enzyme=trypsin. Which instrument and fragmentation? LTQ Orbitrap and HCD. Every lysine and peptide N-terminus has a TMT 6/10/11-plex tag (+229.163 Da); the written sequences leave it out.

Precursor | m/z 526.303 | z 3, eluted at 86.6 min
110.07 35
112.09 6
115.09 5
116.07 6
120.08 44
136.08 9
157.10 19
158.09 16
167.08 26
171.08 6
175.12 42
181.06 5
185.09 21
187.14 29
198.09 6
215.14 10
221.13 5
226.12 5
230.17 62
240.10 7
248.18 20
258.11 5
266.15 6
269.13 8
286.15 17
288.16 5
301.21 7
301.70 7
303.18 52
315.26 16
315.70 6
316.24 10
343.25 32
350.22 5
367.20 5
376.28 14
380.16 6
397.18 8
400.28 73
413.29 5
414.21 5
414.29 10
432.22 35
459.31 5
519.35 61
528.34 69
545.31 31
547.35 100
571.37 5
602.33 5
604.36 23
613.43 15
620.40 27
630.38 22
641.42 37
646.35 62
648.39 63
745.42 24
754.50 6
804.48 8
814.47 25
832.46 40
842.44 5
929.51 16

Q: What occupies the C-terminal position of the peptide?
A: The residue is arginine (R).

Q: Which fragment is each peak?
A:
ion	m/z
y1	175.12
y2	303.18
y3	432.22
y4	545.31
y5	646.35
y6	745.42
y7	832.46
y8	929.51
b1	343.25
b2	400.28
b3	547.35
b4	648.39
y1-NH3	158.09
y2-NH3	286.15
y3-H2O	414.21
b4-H2O	630.38
b6-H2O	814.47
a1	315.26
a3	519.35
a4	620.40
int PS-CO	157.10
int PS-H2O	167.08
int PS	185.09
int TI-CO	187.14
int TI	215.14
int EQ-H2O	240.10
int EQ	258.11
int SVT	288.16
immonium R-NH3	112.09
immonium F	120.08
whole tag	230.17

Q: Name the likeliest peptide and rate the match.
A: LGFTPSVTIEQR
Confidence: 99%

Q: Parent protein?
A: Transformation/transcription domain-associated protein (TRRAP, Q9Y4A5), residues 1992 to 2003.